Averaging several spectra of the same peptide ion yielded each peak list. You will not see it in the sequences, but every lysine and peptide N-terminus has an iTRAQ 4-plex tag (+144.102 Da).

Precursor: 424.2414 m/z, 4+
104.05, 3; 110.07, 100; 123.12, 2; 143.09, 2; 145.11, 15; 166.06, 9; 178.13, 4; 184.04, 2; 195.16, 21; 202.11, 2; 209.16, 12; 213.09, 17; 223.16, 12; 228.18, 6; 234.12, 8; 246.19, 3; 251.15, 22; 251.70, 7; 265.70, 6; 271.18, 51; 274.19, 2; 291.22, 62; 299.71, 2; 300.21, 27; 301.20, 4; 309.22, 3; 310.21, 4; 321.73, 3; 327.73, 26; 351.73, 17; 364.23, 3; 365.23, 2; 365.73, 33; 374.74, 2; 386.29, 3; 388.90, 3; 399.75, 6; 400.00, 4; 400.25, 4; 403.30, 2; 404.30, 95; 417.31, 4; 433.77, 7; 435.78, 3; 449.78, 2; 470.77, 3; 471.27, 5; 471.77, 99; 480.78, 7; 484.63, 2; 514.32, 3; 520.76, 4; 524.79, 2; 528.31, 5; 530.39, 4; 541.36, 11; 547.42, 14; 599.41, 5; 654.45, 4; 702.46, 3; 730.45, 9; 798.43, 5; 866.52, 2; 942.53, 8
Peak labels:
| m/z | ion |
|---|---|
| 291.22 | y1 +K |
| 404.30 | y2 +L |
| 541.36 | y3 +H |
| 271.18 | y3++ |
| 327.73 | y4++ +L |
| 866.52 | y6 +PD |
| 433.77 | y6++ |
| 417.31 | b1 +K |
| 209.16 | b1++ |
| 530.39 | b2 +I |
| 265.70 | b2++ |
| 520.76 | b6++ |
| 274.19 | y1-NH3 |
| 386.29 | y2-H2O |
| 599.41 | b3-H3PO4 |
| 300.21 | b3-H3PO4++ |
| 730.45 | b4-H3PO4 |
| 365.73 | b4-H3PO4++ |
| 942.53 | b6-H3PO4 |
| 471.77 | b6-H3PO4++ |
| 528.31 | b7-H3PO4++ |
| 399.75 | precursor-H3PO4++++ |
| 213.09 | internal PD |
| 223.16 | internal LH-CO |
| 251.15 | internal LH |
| 364.23 | internal LHL |
| 104.05 | imm(M) |
| 110.07 | imm(H) |
| 145.11 | whole tag |
| 400.00 | precursor-H3PO4++++ iso1 |
| 400.25 | precursor-H3PO4++++ iso2 |
Putative peptide: KIS(+79.97)MPDLHLK, probability 0.99
Modifications: phosphorylation on S3
Cleavages seen: 7 of 9

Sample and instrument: Source organism: Mus musculus. Fragmentation = HCD.